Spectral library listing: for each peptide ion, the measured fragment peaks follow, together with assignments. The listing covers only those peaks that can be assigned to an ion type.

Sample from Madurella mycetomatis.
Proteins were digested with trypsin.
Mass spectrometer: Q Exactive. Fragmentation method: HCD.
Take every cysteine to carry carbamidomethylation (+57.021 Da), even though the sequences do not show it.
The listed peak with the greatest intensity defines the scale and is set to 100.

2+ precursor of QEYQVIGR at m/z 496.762
-----
mass_to_charge: 157.1085 int: 4.6 annotation: y1-18
mass_to_charge: 158.0925 int: 21.2 annotation: y1-17
mass_to_charge: 175.1191 int: 49.3 annotation: y1
mass_to_charge: 185.1650 int: 14.8 annotation: internal VI-28
mass_to_charge: 200.1390 int: 8.5 annotation: internal QV-28
mass_to_charge: 213.1599 int: 5.8 annotation: internal VI
mass_to_charge: 215.1145 int: 31.0 annotation: y2-17
mass_to_charge: 228.1343 int: 7.0 annotation: internal QV
mass_to_charge: 230.1136 int: 22.8 annotation: a2
mass_to_charge: 232.1404 int: 48.8 annotation: y2
mass_to_charge: 240.0977 int: 48.8 annotation: b2-18
mass_to_charge: 241.0807 int: 15.2 annotation: b2-17
mass_to_charge: 258.1086 int: 10.3 annotation: b2
mass_to_charge: 292.1291 int: 58.8 annotation: internal YQ
mass_to_charge: 328.1988 int: 16.3 annotation: y3-17
mass_to_charge: 345.2246 int: 64.4 annotation: y3
mass_to_charge: 391.1971 int: 18.2 annotation: internal YQV
mass_to_charge: 403.1613 int: 20.0 annotation: b3-18
mass_to_charge: 404.1460 int: 12.6 annotation: b3-17
mass_to_charge: 421.1715 int: 15.4 annotation: b3
mass_to_charge: 427.2676 int: 6.2 annotation: y4-17
mass_to_charge: 444.2931 int: 88.7 annotation: y4
mass_to_charge: 487.7578 int: 16.5 annotation: parent-18^2
mass_to_charge: 531.2205 int: 16.6 annotation: b4-18
mass_to_charge: 555.3254 int: 56.7 annotation: y5-17
mass_to_charge: 572.3519 int: 51.1 annotation: y5
mass_to_charge: 630.2889 int: 6.5 annotation: b5-18
mass_to_charge: 718.3909 int: 5.3 annotation: y6-17
mass_to_charge: 735.4144 int: 100.0 annotation: y6
mass_to_charge: 846.4455 int: 5.0 annotation: y7-18
mass_to_charge: 864.4571 int: 17.1 annotation: y7
-----
Estimated probability: 99%